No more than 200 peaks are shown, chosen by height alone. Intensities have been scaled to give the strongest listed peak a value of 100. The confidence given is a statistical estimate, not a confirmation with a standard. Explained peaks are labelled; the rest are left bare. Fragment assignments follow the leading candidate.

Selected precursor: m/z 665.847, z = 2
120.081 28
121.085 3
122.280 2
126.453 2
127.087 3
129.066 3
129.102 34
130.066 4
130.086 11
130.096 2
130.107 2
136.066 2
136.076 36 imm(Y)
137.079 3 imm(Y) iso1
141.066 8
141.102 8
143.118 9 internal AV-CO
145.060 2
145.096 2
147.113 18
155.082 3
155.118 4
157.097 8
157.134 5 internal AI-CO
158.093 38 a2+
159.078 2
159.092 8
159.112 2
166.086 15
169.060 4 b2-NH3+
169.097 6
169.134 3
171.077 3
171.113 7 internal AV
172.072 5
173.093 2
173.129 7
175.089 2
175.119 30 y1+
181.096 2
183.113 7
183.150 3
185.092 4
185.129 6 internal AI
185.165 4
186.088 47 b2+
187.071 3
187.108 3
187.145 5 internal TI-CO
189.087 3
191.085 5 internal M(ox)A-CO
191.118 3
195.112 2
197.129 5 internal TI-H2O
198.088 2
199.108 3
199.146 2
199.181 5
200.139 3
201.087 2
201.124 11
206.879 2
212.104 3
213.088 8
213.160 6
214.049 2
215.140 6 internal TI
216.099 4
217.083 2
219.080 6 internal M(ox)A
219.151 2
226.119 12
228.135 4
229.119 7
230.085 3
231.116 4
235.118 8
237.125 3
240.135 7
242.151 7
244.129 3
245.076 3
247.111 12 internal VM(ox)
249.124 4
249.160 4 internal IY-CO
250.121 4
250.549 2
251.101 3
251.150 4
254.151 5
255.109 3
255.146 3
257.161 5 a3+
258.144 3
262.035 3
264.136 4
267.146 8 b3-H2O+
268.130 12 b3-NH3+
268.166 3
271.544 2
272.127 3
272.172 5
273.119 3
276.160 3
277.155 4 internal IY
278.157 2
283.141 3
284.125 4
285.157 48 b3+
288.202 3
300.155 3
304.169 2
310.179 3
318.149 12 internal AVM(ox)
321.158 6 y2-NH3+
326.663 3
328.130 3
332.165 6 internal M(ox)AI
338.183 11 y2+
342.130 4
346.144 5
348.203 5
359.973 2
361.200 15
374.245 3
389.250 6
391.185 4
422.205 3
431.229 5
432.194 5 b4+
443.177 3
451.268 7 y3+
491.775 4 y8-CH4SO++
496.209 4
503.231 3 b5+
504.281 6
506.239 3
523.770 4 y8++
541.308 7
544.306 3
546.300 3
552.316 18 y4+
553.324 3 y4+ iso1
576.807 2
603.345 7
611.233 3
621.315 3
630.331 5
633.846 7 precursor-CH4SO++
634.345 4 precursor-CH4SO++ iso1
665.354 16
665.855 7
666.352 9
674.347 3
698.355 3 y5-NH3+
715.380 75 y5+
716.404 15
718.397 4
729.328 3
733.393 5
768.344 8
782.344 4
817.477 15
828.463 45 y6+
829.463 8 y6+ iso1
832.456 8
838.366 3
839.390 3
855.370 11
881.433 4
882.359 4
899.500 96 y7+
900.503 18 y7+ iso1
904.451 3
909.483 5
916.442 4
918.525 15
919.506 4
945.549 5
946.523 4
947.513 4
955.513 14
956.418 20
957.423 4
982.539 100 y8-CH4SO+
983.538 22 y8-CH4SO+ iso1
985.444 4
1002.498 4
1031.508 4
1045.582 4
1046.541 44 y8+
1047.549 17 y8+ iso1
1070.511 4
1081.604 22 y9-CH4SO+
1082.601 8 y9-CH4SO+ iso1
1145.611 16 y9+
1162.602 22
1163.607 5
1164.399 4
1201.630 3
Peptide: NAVM(ox)AIYTIYR (99%)
PTMs: oxidation on M4; Cleavages seen: 9 of 10; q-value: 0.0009; Neutral mass: 1329.679 Da; Residues the ladder does not order: N1-A2

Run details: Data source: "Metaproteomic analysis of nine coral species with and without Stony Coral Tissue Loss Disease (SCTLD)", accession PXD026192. Recorded for this sample: organism: Pseudodiploria clivosa; material: coral nubbin (tissue with skeleton). The protease here was trypsin. Mass spectrometer: Orbitrap Fusion Lumos.